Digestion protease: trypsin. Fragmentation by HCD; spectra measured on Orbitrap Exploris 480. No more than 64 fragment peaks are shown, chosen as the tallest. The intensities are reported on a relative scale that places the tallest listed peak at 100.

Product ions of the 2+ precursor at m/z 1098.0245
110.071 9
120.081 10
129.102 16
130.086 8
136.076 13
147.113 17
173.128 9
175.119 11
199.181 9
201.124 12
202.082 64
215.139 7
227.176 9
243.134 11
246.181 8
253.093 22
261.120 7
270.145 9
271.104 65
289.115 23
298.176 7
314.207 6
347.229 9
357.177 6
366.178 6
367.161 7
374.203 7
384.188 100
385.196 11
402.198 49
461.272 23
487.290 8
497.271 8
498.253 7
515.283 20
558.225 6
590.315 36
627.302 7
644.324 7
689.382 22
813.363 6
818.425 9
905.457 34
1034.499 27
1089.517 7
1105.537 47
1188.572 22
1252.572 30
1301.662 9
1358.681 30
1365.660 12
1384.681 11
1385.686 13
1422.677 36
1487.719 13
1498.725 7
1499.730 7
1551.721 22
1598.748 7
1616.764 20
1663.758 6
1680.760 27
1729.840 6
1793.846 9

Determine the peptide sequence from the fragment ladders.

The precursor appears at m/z 1098.0245 with charge 2+; its neutral mass is 2194.034 Da.

y ladder as read from the C-terminus, with water plus a proton (19.018) as the base:
y1 147.113: +128.095 = K
y2 246.181: +99.068 = V
y3 347.229: +101.048 = T
y4 461.272: +114.043 = N
y5 590.315: +129.043 = E
y6 689.382: +99.067 = V
y7 818.425: +129.043 = E
y8 905.457: +87.032 = S
y9 1034.499: +129.042 = E
y10 1105.537: +71.038 = A
y11 1252.572: +147.035 = M(+15.99)
y12 1365.660: +113.088 = L/I
y13 1422.677: +57.017 = G
y14 1551.721: +129.044 = E
y15 1680.760: +129.039 = E
y16 1793.846: +113.086 = L/I
Interval from the last y ion to the full peptide (MH+): 401.20 = a gap (residues unknown)

Take a proton (1.007) as the start and read the b series from the N-terminus:
b2 202.082: +201.075 = a gap that fits N + S (order open)
b3 289.115: +87.033 = S
b4 402.198: +113.083 = L/I
b5 515.283: +113.085 = L/I
b6 644.324: +129.041 = E

Together the steps give {201.075}SLLEEGLM[+15.9949]AESEVENTVK, with each open stretch written as its mass. Read L as L or I.

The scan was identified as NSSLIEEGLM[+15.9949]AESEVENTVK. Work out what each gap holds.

201.075: NS, 201.075 by calculation
Its calculated mass is 2194.031 Da, and the precursor gives 2194.034.

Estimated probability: 0.99
Assigned peaks: 129.102 is y1-18 | 130.086 is y1-17 | 147.113 is y1 | 173.128 is internal SL-28 | 199.181 is internal LI-28 | 201.124 is internal SL | 202.082 is b2 | 215.139 is internal IE-28 | 227.176 is internal LI | 243.134 is internal IE | 246.181 is y2 | 261.120 is a3 | 271.104 is b3-18 | 289.115 is b3 | 314.207 is internal SLI | 347.229 is y3 | 374.203 is a4 | 384.188 is b4-18 | 402.198 is b4 | 461.272 is y4 | 487.290 is a5 | 497.271 is b5-18 | 498.253 is b5-17 | 515.283 is b5 | 590.315 is y5 | 627.302 is b6-17 | 644.324 is b6 | 689.382 is y6 | 813.363 is b8-17 | 818.425 is y7 | 905.457 is y8 | 1034.499 is y9 | 1089.517 is precursor-17^2 | 1105.537 is y10 | 1188.572 is y11-64 | 1252.572 is y11 | 1301.662 is y12-64 | 1358.681 is y13-64 | 1365.660 is y12 | 1422.677 is y13 | 1487.719 is y14-64 | 1551.721 is y14 | 1616.764 is y15-64 | 1680.760 is y15 | 1729.840 is y16-64 | 1793.846 is y16